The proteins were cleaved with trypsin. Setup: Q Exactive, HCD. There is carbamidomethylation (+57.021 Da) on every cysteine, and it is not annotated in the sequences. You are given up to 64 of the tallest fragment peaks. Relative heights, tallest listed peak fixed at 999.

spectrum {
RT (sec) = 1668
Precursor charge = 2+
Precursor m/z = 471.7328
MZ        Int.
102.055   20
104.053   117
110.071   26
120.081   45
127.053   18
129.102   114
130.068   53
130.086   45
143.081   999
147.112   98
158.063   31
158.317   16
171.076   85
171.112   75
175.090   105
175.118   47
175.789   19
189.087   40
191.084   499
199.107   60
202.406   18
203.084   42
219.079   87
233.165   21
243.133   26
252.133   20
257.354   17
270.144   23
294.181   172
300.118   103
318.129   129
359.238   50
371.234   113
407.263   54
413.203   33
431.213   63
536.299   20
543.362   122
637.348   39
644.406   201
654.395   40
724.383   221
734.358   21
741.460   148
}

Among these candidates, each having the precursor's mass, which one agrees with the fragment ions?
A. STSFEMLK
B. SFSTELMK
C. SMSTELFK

The answer is C. Matched ions (b and y): 2 for A, 1 for B and 7 for C.

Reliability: very high, 99%
Matched peaks: 147.112 [y1], 294.181 [y2], 407.263 [y3], 536.299 [y4], 637.348 [y5], 724.383 [y6], 219.079 [b2], 129.102 [y1-H2O], 130.086 [y1-NH3], 191.084 [a2], 300.118 [internal STE-H2O], 318.129 [internal STE], 431.213 [internal STEL], 102.055 [immonium E], 104.053 [immonium M], 120.081 [immonium F]